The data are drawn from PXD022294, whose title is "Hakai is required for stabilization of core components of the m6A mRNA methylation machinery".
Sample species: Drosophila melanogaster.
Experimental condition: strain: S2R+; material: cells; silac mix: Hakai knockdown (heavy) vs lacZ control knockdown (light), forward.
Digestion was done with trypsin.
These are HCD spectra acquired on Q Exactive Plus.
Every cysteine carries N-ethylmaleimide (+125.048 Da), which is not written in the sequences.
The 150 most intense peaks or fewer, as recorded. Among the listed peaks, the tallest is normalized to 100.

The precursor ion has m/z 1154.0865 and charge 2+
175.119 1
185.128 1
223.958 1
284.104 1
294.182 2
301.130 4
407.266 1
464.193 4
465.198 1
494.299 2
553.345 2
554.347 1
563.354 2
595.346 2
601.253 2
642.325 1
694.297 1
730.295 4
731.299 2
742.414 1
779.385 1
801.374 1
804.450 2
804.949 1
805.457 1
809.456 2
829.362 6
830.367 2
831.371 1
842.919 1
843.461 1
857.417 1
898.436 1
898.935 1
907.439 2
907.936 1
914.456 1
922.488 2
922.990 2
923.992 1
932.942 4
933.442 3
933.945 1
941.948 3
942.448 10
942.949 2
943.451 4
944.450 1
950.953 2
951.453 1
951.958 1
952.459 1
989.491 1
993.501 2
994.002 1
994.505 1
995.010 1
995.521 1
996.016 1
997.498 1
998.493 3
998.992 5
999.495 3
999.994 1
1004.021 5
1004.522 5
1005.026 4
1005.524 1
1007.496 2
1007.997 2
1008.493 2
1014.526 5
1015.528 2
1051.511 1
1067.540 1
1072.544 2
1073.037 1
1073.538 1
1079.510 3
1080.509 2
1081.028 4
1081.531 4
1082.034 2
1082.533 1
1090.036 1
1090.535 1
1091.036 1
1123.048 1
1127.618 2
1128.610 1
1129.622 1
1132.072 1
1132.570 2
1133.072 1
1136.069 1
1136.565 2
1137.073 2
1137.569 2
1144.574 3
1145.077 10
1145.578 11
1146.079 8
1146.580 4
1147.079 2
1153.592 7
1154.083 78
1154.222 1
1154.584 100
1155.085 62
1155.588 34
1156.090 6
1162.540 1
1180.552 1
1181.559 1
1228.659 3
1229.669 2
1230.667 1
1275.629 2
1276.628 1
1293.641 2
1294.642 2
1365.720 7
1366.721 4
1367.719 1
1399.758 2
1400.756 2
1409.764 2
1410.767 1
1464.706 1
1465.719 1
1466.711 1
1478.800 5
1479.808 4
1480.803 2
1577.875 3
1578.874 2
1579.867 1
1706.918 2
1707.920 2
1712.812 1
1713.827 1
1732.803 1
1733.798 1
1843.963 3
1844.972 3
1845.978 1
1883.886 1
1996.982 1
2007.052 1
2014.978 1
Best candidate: YHYHEVLHTIGNTFTSIFK
Estimated confidence: very strong
Intensity explained: 86%
Organism: Drosophila melanogaster
Measured neutral mass: 2306.158 Da
Residues whose order the peaks leave open: G11-N12
Fragment annotation: 294.182 is y2 +FK | 407.266 is y3 +I | 494.299 is y4 +S | 595.346 is y5 +T | 742.414 is y6 +F | 843.461 is y7 +T | 1014.526 is y9 +GN | 1127.618 is y10 +I | 1228.659 is y11 +T | 1365.720 is y12 +H | 1478.800 is y13 +L | 1577.875 is y14 +V | 1706.918 is y15 +E | 1843.963 is y16 +H | 922.488 is y16++ | 2007.052 is y17 +Y | 1004.021 is y17++ | 1072.544 is y18++ +H | 301.130 is b2 +YH | 464.193 is b3 +Y | 601.253 is b4 +H | 730.295 is b5 +E | 829.362 is b6 +V | 942.448 is b7 +L | 1079.510 is b8 +H | 1180.552 is b9 +T | 1293.641 is b10 +I | 1464.706 is b12 +GN | 1712.812 is b14 +TF | 907.439 is b15++ +T | 950.953 is b16++ +S | 1007.496 is b17++ +I | 1081.028 is b18++ +F | 997.498 is y9-NH3 | 1162.540 is b9-H2O | 1275.629 is b10-H2O | 898.436 is b15-H2O++ | 1883.886 is b16-NH3 | 941.948 is b16-H2O++ | 998.493 is b17-H2O++ | 801.374 is a6 | 914.456 is a7 | 1051.511 is a8 | 1145.077 is prec-H2O++ | 1154.083 is prec++ | 465.198 is b3 13C | 731.299 is b5 13C | 830.367 is b6 13C | 831.371 is b6 13C2 | 898.935 is b15-H2O++ 13C | 907.936 is b15++ 13C | 922.990 is y16++ 13C | 943.451 is b7 13C | 944.450 is b7 13C2 | 951.453 is b16++ 13C | 951.958 is b16++ 13C2 | 952.459 is b16++ 13C3 | 998.992 is b17-H2O++ 13C | 999.495 is b17-H2O++ 13C2 | 999.994 is b17-H2O++ 13C3 | 1004.522 is y17++ 13C | 1005.026 is y17++ 13C2 | 1005.524 is y17++ 13C3 | 1007.997 is b17++ 13C | 1008.493 is b17++ 13C2 | 1015.528 is y9 13C | 1073.037 is y18++ 13C | 1073.538 is y18++ 13C2 | 1080.509 is b8 13C | 1081.531 is b18++ 13C | 1082.034 is b18++ 13C2 | 1082.533 is b18++ 13C3 | 1145.578 is prec-H2O++ 13C | 1146.079 is prec-H2O++ 13C2 | 1146.580 is prec-H2O++ 13C3 | 1154.584 is prec++ 13C | 1155.085 is prec++ 13C2 | 1155.588 is prec++ 13C3 | 1181.559 is b9 13C | 1229.669 is y11 13C | 1230.667 is y11 13C2 | 1276.628 is b10-H2O 13C | 1294.642 is b10 13C | 1366.721 is y12 13C | 1367.719 is y12 13C2 | 1465.719 is b12 13C | 1466.711 is b12 13C2 | 1479.808 is y13 13C | 1480.803 is y13 13C2 | 1578.874 is y14 13C | 1579.867 is y14 13C2 | 1707.920 is y15 13C | 1713.827 is b14 13C | 1844.972 is y16 13C | 1845.978 is y16 13C2